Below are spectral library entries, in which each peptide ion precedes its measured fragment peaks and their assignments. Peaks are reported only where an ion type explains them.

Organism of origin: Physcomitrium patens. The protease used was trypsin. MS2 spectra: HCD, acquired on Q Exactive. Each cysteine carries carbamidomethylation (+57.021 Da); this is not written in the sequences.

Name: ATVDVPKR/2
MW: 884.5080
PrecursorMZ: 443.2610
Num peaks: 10
145.097 60 a2
173.092 56 b2
175.118 28 y1
254.148 25 b3-H2O
357.218 33 y6 2+
400.265 58 y3
407.743 27 y7 2+
499.333 89 y4
614.365 100 y5
713.430 63 y6
Assignment confidence: 0.99

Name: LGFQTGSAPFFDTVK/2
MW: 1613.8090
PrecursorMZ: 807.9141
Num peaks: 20
101.071 19 imm. Q
120.081 100 imm. F
129.102 7 y1-H2O
130.085 6 y1-NH3
147.113 12 y1
177.102 9 internal-GF-CO
205.097 9 internal-GF
276.134 21 internal-FQ
318.179 11 b3
333.155 8 internal-GFQ
347.227 8 y3
507.224 11 internal-PFFD
609.322 8 y5
640.321 10 y12-H2O 2+
835.435 8 y7-H2O
853.443 46 y7
924.479 21 y8
1011.521 10 y9
1068.534 39 y10
1169.585 37 y11
Assignment confidence: 0.99

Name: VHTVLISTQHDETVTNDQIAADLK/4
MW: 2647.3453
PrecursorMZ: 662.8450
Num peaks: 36
101.071 7 imm. Q
110.071 15 imm. H
129.102 22 y1-H2O
147.113 21 y1
173.129 9 internal-TV-CO
201.123 9 internal-TV
209.139 10 a2
216.098 13 internal-TN
230.078 10 internal-ND
237.135 70 b2
242.187 7 y2-H2O
244.091 7 internal-DQ
258.108 21 internal-AAD
260.197 42 y2
320.172 6 b3-H2O
331.124 10 internal-TND
338.183 21 b3
371.190 10 internal-IAAD
375.223 14 y3
419.241 9 b4-H2O
446.260 23 y4
517.298 100 y5
532.318 6 b5-H2O
550.331 18 b5
630.383 39 y6
680.844 14 b12 2+
722.366 40 b13-H2O 2+
731.375 34 b13 2+
741.419 8 y7-NH3
758.431 14 y7
771.896 14 b14-H2O 2+
780.900 7 b14 2+
822.925 12 b15-NH3 2+
873.467 13 y8
945.957 8 b17 2+
987.501 14 y9
Assignment confidence: 0.99

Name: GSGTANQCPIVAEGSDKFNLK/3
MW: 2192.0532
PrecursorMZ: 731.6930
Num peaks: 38
101.071 17 imm. Q
117.067 16 a2
127.050 19 b2-H2O
129.102 31 y1-H2O
130.086 17 y1-NH3
133.043 16 imm. C(cam)
145.061 31 b2
147.112 22 y1
183.149 65 internal-PI-CO
184.072 31 b3-H2O
201.086 19 internal-AE
211.143 32 internal-PI
243.108 29 internal-NQ
258.107 19 internal-AEG
285.118 34 b4-H2O
303.128 18 b4
314.144 15 internal-ANQ
356.155 34 b5-H2O
371.173 37 internal-CPI
374.241 16 y3
403.139 23 internal-NQC
554.780 33 y10 2+
598.257 17 b7-H2O
649.407 20 y5
709.389 100 y13 2+
776.298 16 b8
780.891 24 y14-NH3 2+
789.406 64 y14 2+
844.921 31 y15-NH3 2+
851.459 17 y7
908.483 56 y8
910.453 39 y16 2+
945.974 32 y17 2+
1019.522 18 y9-H2O
1037.509 34 y9
1108.569 85 y10
1207.642 64 y11
1417.764 69 y13
Assignment confidence: 0.99